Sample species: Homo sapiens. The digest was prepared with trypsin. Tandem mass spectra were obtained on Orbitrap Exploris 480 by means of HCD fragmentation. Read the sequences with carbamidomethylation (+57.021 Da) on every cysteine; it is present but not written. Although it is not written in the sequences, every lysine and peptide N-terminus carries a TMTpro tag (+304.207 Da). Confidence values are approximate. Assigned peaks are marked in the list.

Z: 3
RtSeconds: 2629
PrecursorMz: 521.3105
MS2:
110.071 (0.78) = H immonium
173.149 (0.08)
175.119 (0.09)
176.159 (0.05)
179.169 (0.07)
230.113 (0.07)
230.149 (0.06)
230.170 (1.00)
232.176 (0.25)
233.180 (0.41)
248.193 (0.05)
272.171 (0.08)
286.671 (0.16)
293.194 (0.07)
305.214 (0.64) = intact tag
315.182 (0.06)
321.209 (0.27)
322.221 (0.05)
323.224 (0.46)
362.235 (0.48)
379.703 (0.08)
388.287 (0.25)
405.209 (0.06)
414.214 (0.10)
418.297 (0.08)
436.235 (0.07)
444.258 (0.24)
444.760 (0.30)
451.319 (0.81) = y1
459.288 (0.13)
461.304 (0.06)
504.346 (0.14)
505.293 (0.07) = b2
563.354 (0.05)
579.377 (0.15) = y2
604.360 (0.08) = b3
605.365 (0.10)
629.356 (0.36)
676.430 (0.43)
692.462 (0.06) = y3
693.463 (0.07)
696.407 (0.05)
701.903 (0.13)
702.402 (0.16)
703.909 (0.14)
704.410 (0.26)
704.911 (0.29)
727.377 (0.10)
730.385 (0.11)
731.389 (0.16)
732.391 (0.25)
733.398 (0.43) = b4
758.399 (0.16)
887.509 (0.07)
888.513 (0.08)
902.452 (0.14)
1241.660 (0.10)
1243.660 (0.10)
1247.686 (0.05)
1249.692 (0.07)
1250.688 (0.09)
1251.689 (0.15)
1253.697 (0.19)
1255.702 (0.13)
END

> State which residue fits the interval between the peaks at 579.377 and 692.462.
The step is 113.085; leucine or isoleucine (L/I) has residue mass 113.084 and matches it.

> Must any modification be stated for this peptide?
Negative.

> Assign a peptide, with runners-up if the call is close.
- EAVEHLQK (98%)

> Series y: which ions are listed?
y1, y2 and y3.